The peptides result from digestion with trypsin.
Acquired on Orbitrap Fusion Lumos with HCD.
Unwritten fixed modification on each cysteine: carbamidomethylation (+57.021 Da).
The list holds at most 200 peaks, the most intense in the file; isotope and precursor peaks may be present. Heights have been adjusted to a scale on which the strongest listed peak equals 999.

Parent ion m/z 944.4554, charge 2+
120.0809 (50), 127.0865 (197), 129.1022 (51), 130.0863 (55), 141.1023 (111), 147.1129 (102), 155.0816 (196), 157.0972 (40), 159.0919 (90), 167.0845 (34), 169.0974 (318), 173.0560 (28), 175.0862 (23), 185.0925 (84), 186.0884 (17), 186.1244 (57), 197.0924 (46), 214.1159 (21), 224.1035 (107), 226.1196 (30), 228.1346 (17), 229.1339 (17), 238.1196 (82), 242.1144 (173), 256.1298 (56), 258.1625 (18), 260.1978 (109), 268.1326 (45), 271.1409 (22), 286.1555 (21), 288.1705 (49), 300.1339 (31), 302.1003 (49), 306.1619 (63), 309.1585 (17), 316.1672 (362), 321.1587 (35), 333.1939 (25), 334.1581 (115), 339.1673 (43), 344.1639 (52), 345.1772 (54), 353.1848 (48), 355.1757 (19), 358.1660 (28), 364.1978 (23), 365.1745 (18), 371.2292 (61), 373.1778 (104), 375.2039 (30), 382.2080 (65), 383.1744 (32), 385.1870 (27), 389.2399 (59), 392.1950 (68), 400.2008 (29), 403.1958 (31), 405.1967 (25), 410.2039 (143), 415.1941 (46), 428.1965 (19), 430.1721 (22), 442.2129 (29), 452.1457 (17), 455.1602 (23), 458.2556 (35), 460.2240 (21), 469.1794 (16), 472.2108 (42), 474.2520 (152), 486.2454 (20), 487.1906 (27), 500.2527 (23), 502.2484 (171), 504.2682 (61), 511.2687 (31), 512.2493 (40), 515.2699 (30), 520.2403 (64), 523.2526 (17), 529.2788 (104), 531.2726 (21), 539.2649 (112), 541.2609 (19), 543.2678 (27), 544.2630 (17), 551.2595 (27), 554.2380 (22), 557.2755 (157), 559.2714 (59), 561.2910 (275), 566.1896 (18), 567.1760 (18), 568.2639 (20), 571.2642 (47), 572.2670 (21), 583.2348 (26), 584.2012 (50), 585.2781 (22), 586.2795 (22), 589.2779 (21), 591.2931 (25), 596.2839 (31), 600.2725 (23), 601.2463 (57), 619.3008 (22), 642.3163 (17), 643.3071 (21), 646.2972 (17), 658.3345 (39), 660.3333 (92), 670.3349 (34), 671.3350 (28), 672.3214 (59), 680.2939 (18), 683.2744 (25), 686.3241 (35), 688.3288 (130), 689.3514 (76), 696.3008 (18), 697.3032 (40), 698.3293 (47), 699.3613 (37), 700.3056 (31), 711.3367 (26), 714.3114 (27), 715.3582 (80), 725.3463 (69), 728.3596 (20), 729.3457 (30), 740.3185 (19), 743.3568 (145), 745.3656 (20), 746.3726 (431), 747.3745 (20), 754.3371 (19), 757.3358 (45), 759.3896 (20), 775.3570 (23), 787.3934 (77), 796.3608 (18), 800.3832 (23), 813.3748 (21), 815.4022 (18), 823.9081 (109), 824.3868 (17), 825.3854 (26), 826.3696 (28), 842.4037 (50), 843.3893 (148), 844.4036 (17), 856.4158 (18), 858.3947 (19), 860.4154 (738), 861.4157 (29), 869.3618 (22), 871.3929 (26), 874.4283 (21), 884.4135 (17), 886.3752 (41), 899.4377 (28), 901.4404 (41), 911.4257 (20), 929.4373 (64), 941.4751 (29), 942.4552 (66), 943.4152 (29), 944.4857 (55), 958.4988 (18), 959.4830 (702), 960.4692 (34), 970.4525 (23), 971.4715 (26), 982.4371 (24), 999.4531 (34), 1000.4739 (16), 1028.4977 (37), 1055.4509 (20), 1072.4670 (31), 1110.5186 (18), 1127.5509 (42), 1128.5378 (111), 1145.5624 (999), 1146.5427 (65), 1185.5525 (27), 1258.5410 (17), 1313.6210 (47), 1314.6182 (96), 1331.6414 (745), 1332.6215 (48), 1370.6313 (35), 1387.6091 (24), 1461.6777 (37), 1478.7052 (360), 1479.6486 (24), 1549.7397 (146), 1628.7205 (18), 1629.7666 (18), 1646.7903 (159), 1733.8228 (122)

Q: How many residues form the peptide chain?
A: It contains 17 residues.

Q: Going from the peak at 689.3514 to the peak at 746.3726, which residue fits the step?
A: With a residue mass of 57.0215, glycine (G) matches the gap of 57.0212.

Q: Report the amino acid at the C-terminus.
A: K = lysine.

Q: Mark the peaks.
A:
147.11: y1
260.20: y2
389.24: y3
504.27: y4
561.29: y5
689.35: y6
746.37: y7
860.42: y8
959.48: y9
1145.56: y10
1331.64: y11
1478.71: y12
1549.74: y13
1646.79: y14
823.91: y14^2+
1733.82: y15
155.08: b2
242.11: b3
339.17: b4
410.20: b5
557.28: b6
743.36: b7
929.44: b8
1028.50: b9
1628.72: b15
129.10: y1-18
130.09: y1-17
371.23: y3-18
544.26: y5-17
672.32: y6-17
728.36: y7-18
729.35: y7-17
842.40: y8-18
843.39: y8-17
941.48: y9-18
942.46: y9-17
1127.55: y10-18
1128.54: y10-17
1313.62: y11-18
1314.62: y11-17
1461.68: y12-17
1629.77: y14-17
815.40: y14-17^2+
224.10: b3-18
321.16: b4-18
392.20: b5-18
539.26: b6-18
725.35: b7-18
911.43: b8-18
127.09: a2
214.12: a3
382.21: a5
529.28: a6
715.36: a7
901.44: a8
141.10: int(PA-28)
157.10: int(PS-28)
169.10: int(PA)
173.06: int(GD)
185.09: int(PS)
186.09: int(GQ)
238.12: int(SPA-18)
256.13: int(SPA)
258.16: int(WV-28)
271.14: int(VNG)
286.16: int(WV)
300.13: int(NGQ)
302.10: int(GDE)
306.16: int(FW-28)
316.17: int(PAF)
334.16: int(FW)
353.18: int(PSPA)
400.20: int(WVN)
403.20: int(SPAF)
405.20: int(AFW)
500.25: int(PSPAF)
502.25: int(PAFW)
586.28: int(WWVN)
619.30: int(FWWV)
688.33: int(PAFWW)
787.39: int(PAFWWV)
120.08: F immonium
159.09: W immonium
747.37: y7 isotope
861.42: y8 isotope

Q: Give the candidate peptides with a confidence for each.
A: GPSPAFWWVNGQGDEIK 99%

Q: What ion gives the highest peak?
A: It is y10 at m/z 1145.5624: the last 10 residues (WVNGQGDEIK), charge 1+.

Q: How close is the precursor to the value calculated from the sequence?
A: m/z calculated: 944.4549. Resulting error: +0.6 ppm.